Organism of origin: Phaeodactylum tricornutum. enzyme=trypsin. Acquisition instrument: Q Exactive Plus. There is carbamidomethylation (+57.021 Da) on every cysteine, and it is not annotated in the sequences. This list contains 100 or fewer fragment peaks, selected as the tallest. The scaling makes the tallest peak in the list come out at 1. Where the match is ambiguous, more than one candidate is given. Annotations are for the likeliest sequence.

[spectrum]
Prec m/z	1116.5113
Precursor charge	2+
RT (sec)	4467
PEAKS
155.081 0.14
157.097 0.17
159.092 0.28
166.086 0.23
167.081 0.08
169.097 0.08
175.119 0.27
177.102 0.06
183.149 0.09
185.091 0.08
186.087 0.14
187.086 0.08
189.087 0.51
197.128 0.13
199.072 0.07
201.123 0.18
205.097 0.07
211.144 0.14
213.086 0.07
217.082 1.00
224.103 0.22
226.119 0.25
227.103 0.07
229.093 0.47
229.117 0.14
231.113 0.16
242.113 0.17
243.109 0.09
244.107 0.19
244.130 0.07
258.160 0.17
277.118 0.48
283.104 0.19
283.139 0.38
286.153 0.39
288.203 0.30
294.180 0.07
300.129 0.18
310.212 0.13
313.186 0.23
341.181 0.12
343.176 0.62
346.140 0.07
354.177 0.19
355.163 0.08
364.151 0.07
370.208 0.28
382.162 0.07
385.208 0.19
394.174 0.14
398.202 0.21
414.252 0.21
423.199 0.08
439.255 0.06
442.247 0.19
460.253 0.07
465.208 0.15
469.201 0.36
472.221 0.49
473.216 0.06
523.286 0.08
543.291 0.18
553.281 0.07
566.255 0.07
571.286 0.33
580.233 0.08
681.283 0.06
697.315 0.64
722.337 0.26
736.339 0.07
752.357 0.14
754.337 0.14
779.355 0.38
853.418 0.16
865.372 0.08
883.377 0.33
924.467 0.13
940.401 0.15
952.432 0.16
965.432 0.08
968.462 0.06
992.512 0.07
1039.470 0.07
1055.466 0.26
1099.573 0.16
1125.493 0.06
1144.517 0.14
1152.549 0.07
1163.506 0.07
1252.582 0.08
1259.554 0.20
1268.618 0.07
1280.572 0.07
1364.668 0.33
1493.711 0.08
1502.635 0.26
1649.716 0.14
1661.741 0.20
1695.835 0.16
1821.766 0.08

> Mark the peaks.
y1 166.086, y3 382.162, y7 722.337, y8 779.355, y10 965.432, y17 1661.741, b2 286.153, b3 343.176, b4 442.247, b5 571.286, b8 853.418, b9 924.467, b10 1039.470, b11 1152.549, y2-H2O 277.118, y3-H2O 364.151, b5-H2O 553.281, a2 258.160, a4 414.252, a5 543.291, internal-GPS-H2O 224.103, internal-SGV-H2O 226.119, internal-GPS 242.113, internal-SGV 244.130, internal-PGQ 283.139, internal-PSGV 341.181, internal-PGQA 354.177, internal-PGQAD 469.201, internal-WGVE 472.221, W immonium 159.092

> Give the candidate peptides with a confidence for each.
VWGVEPGQADLDGEGPSGVSEF (confidence 0.99)